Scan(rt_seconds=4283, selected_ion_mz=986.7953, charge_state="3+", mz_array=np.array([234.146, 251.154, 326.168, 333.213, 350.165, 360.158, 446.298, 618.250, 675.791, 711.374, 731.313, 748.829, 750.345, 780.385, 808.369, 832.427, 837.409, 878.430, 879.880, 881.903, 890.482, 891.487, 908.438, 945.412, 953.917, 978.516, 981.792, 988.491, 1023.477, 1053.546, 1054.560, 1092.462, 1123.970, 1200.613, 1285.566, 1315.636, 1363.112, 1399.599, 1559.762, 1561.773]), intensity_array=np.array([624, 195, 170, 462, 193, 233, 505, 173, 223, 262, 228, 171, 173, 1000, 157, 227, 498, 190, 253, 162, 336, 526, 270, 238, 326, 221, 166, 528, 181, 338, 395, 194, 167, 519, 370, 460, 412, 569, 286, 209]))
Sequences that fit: {"IHPDGTSSIDFDNPFDFYDESLLVSK": "99%"}
Modified residues: none
Precursor mass error: +1.1 ppm
Bonds covered: 14 of 25
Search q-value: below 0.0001
Neutral mass: 2957.364 Da
Order not shown by the fragments: I1-H2, P3-I9, F11-D12, E20-L22, S25-K26
What each peak is: y2 at 234.146, y3 at 333.213, y4 at 446.298, y8 at 890.482, y9 at 1053.546, y10 at 1200.613, y11 at 1315.636, y13 at 1559.762, y13++ at 780.385, y14++ at 837.409, b2 at 251.154, b9 at 908.438, b10 at 1023.477, b12 at 1285.566, b13 at 1399.599, b14++ at 748.829, b16++ at 879.880, b19++ at 1092.462, b24++ at 1363.112, int PFD at 360.158

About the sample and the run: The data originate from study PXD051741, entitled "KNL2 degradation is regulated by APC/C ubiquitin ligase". Biological source: Arabidopsis thaliana. GS-tagged KNL2 was affinity-purified on IgG magnetic beads from PSB-D cell extracts, separated by SDS-PAGE, and the gel lanes were sliced and digested in-gel with trypsin. Peptides were run on a C18 nanoLC coupled to a maXis plus UHR-QTOF with DDA and CID. Experimental condition: extract: IgG bead affinity purification, in-gel tryptic digest. Protein cleavage by trypsin. Instrument: maXis.